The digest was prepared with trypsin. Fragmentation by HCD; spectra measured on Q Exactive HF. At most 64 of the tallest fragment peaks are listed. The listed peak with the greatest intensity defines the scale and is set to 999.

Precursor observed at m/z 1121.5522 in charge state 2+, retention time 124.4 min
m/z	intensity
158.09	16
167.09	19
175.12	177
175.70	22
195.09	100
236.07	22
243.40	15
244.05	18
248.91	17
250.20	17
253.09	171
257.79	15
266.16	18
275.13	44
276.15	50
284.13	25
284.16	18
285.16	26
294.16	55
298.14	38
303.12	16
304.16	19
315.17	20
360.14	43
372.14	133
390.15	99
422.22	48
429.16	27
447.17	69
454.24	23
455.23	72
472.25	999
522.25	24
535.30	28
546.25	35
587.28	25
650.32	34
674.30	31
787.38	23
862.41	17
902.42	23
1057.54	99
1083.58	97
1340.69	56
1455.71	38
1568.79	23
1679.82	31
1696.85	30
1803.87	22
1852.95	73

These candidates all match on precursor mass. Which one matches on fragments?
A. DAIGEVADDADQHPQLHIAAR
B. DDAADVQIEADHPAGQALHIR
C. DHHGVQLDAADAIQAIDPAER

Answer: C
b and y ions with a match: 1 for A, 1 for B and 17 for C.

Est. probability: 0.99
What each peak is: y1+ = 175.12, y2+ = 304.16, y4+ = 472.25, y5+ = 587.28, y10+ = 1083.58, y13+ = 1340.69, y14+ = 1455.71, y15+ = 1568.79, y16+ = 1696.85, y18+ = 1852.95, b2+ = 253.09, b3+ = 390.15, b4+ = 447.17, b5+ = 546.25, b6+ = 674.30, b7+ = 787.38, b8+ = 902.42, y1-NH3+ = 158.09, y4-H2O+ = 454.24, y4-NH3+ = 455.23, y16-NH3+ = 1679.82, b3-H2O+ = 372.14, b4-H2O+ = 429.16, int(HG-CO) = 167.09, int(HG) = 195.09, int(HH) = 275.13, int(GVQ) = 285.16, int(HGV) = 294.16, int(PAE) = 298.14, int(HGVQ) = 422.22